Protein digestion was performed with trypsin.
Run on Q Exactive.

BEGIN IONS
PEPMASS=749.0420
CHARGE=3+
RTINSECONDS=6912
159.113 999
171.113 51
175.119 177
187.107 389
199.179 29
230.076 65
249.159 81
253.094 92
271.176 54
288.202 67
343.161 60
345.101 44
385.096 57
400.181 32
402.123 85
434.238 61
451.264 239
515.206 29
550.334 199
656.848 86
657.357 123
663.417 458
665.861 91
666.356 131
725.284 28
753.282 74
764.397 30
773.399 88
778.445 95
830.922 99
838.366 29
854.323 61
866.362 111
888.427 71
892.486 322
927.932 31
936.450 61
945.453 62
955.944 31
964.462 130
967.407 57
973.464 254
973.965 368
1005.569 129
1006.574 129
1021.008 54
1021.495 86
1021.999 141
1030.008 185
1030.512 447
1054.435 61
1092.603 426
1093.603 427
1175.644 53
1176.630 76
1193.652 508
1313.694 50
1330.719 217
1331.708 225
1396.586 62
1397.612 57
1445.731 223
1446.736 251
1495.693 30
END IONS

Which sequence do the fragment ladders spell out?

Precursor: m/z 749.0420; charge: 3+; neutral mass: 2244.104 Da.

We read the y series from the C-terminus, starting from water plus a proton (19.018):
y1 175.119: +156.101 = R
y2 288.202: +113.083 = L/I
y3 451.264: +163.062 = Y
y4 550.334: +99.070 = V
y5 663.417: +113.083 = L/I
y6 778.445: +115.028 = D
y7 892.486: +114.041 = N
y8 1005.569: +113.083 = L/I
y9 1092.603: +87.034 = S
y10 1193.652: +101.049 = T
y11 1330.719: +137.067 = H
y12 1445.731: +115.012 = D
The gap from the last y ion to the whole peptide (MH+) is 799.38, which corresponds to unidentified residues

Combined: [gap 799.38]DHTSLNDLVYLR. These steps give only the mass of each gap. Each L may be isoleucine.

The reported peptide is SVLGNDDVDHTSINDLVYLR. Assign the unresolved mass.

799.38 = SVLGNDDV (calculated 799.371)
Total: 2244.102 Da calculated, 2244.104 Da from the precursor.

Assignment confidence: 99%
Fragment ions:
159.11,a(2)
171.11,int. LG
175.12,y(1)
187.11,b(2)
230.08,int. ND
253.09,int. DH
271.18,y(2)-NH3
288.20,y(2)
343.16,int. IND
345.10,int. NDD
400.18,int. LGND
402.12,int. GNDD
434.24,y(3)-NH3
451.26,y(3)
550.33,y(4)
656.85,y(11)-H2O++
663.42,y(5)
665.86,y(11)++
764.40,y(13)-NH3++
778.45,y(6)
892.49,y(7)
936.45,y(16)-NH3++
964.46,y(17)-H2O++
973.46,y(17)++
973.97,y(17)++ isotope
1005.57,y(8)
1006.57,y(8) isotope
1021.01,y(18)-H2O++
1021.50,y(18)-NH3++
1022.00,y(18)-NH3++ isotope
1030.01,y(18)++
1030.51,y(18)++ isotope
1092.60,y(9)
1093.60,y(9) isotope
1175.64,y(10)-H2O
1176.63,y(10)-NH3
1193.65,y(10)
1313.69,y(11)-NH3
1330.72,y(11)
1445.73,y(12)
1446.74,y(12) isotope